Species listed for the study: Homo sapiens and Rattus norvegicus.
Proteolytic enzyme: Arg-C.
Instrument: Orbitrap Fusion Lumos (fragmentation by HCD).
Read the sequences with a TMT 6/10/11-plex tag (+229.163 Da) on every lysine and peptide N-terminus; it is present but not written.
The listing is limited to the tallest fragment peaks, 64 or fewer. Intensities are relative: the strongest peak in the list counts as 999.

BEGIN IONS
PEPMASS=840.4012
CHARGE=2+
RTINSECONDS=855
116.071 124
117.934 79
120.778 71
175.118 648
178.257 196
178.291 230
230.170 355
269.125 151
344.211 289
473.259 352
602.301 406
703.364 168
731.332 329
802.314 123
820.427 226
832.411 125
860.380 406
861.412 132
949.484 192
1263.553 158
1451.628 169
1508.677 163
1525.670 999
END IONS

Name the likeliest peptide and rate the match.
NEEEESTSQIER
Est. probability: 0.99
Close rivals: none found

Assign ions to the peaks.
175.118 [y1], 602.301 [b3], 860.380 [b5], 230.170 [tag ion], 473.259 [b2], 731.332 [b4], 344.211 [b1], 820.427 [y7], 1263.553 [b9]